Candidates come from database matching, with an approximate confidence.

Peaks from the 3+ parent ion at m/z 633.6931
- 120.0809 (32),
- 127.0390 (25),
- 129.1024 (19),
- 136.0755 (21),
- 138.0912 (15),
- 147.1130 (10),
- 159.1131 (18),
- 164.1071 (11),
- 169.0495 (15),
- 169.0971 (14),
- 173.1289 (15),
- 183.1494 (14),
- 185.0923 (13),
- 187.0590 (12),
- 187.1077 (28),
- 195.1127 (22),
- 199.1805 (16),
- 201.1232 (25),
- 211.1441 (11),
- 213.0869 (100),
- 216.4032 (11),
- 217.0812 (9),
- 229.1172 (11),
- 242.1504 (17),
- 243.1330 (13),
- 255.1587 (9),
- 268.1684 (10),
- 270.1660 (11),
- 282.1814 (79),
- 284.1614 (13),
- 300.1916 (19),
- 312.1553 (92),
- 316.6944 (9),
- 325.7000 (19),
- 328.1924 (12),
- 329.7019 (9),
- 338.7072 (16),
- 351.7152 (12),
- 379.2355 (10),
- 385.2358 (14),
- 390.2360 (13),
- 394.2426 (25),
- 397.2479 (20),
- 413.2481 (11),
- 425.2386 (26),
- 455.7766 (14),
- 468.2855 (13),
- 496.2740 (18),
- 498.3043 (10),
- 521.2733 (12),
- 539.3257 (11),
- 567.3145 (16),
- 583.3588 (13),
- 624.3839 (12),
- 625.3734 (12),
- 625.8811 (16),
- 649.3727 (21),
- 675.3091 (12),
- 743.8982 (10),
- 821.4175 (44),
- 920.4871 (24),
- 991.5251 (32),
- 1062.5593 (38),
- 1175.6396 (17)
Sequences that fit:
1. VSLLPDVLAAVGDKMSGVK, firm, 99%
PTMs: none | Molecular formula: C84H147N21O26S | Error: +1.5 ppm | Share of listed intensity explained: 45% | Bond coverage: 12 of 18 | Peptide ends: one end was not made by the enzyme
Identified fragments: 312.1553 = internal-PDV, 282.1814 = b3-H2O, 821.4175 = y8, 1062.5593 = y11, 991.5251 = y10, 187.1077 = b2, 425.2386 = internal-LPDV, 920.4871 = y9, 649.3727 = y6, 129.1024 = y1-H2O, 300.1916 = b3, 159.1131 = a2, 496.2740 = internal-PDVLA, 1175.6396 = y12, 242.1504 = internal-AAV, 567.3145 = internal-PDVLAA, 169.0971 = b2-H2O, 390.2360 = y4, 521.2733 = y5, 743.8982 = y15++, 147.1130 = y1

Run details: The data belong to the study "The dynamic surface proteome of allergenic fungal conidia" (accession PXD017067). Sample conditions: organism: Alternaria alternata; material: resting conidia. Proteins were proteolysed with trypsin. Source instrument: Q Exactive.